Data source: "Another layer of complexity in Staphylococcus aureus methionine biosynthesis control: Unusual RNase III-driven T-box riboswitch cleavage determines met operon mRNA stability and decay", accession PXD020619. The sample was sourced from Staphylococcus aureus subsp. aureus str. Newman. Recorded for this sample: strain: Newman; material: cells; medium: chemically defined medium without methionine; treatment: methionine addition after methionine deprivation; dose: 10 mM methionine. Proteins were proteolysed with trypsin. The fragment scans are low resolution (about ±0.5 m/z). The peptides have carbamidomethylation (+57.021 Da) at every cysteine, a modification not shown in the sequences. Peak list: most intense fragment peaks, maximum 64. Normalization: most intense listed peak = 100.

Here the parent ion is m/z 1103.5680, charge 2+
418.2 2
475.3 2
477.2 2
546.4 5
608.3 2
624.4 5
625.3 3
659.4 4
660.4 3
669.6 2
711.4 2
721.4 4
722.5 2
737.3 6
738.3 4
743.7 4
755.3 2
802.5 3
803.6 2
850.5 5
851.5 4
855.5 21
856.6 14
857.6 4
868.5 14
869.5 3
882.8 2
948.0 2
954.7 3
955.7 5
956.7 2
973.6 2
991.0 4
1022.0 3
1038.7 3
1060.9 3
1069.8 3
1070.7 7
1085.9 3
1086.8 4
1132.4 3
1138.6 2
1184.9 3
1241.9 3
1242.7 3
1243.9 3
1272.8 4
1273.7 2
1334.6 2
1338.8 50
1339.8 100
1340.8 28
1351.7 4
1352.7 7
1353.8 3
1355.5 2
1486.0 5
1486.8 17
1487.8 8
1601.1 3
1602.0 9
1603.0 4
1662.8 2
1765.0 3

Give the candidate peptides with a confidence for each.
LLSEYDFPGDDVPVIAGSALK (confidence 0.99)

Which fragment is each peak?
1338.8,y14
855.5,y9
868.5,b7
856.6,y9+i
546.4,y6
1486.0,y15
850.5,b7-H2O
1351.7,b12
659.4,y7
721.4,b6
1241.9,y13
954.7,y10
1069.8,y11
869.5,b7+i
475.3,y5